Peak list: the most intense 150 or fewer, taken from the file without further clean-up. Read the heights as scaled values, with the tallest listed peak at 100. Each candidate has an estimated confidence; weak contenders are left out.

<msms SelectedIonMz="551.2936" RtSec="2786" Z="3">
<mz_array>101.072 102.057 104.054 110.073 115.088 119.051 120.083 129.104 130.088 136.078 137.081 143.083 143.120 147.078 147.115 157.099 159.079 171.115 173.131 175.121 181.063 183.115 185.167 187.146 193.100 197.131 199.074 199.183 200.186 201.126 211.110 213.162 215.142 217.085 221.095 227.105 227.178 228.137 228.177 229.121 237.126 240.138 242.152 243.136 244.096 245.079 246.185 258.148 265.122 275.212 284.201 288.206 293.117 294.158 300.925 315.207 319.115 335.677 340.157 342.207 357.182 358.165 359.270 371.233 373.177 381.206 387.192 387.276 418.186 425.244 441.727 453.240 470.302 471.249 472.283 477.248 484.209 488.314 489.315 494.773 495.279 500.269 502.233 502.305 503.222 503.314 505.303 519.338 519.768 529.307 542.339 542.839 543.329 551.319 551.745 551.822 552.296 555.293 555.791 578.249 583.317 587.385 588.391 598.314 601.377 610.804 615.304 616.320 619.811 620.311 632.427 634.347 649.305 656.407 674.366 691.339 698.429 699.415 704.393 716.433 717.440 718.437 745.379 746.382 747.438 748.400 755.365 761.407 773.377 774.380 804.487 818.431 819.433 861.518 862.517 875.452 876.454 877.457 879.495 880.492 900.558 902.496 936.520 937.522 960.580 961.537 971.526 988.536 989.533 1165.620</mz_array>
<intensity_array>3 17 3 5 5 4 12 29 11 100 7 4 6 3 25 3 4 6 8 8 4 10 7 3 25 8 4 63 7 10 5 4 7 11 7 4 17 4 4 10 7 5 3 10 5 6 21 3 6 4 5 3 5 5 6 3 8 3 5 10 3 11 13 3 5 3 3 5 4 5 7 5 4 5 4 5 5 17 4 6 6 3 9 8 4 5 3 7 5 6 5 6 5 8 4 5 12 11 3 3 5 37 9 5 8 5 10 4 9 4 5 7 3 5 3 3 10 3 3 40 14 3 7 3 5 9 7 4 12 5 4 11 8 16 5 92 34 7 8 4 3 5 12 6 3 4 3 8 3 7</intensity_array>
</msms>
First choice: DEKELTGYEVEIVK
Match probability: 99%
PTMs: none
Formula: C73H118N16O27
Monoisotopic mass: 1650.8352 Da
Share of listed intensity explained: 37%
Bond coverage: 11 of 13
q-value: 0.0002
Source protein: Transporter substrate-binding domain-containing protein (RAK27_02715, A0AAW9K2A5)
Residues: 67-80
Protein's organism: Carnobacterium maltaromaticum
Precursor neutral mass: 1650.859 Da
Order not shown by the fragments: D1-E2, E4-L5
Fragment ions: 102.057 = immonium E | 129.104 = y1-H2O+ | 130.088 = y1-NH3+ | 136.078 = immonium Y | 137.081 = immonium Y isotope | 147.115 = y1+ | 217.085 = a2+ | 245.079 = b2+ | 246.185 = y2+ | 340.157 = internal EVE-H2O | 342.207 = internal VEI | 358.165 = internal EVE | 359.270 = y3+ | 371.233 = internal KEL | 373.177 = b3+ | 387.192 = b7++ | 470.302 = y4-H2O+ | 471.249 = internal EVEI | 472.283 = internal KELT | 484.209 = b4-H2O+ | 488.314 = y4+ | 489.315 = y4+ isotope | 587.385 = y5+ | 588.391 = y5+ isotope | 615.304 = b5+ | 704.393 = y12++ | 716.433 = y6+ | 717.440 = y6+ isotope | 718.437 = y6+ 2nd isotope | 745.379 = a7+ | 746.382 = a7+ isotope | 755.365 = b7-H2O+ | 773.377 = b7+ | 774.380 = b7+ isotope | 879.495 = y7+ | 880.492 = y7+ isotope | 936.520 = y8+ | 937.522 = y8+ isotope
Further peaks fit a co-eluting peptide: LLGGC(cam)VDVIR [z=2] - 175.121 = y1+ | 227.178 = b2+ | 284.201 = b3+ | 288.206 = y2+ | 387.276 = y3+ | 502.305 = y4+ | 601.377 = y5+ | 761.407 = y6+ | 818.431 = y7+ | 875.452 = y8+ | 988.536 = y9+

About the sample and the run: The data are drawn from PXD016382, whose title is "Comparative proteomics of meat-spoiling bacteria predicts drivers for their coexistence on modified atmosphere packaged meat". Conditions of this sample: material: bacterial cells; medium: meat simulation medium; time: exponential growth phase. Peptides were generated by digestion with trypsin. The instrument was Q Exactive HF-X, and the fragmentation method was HCD.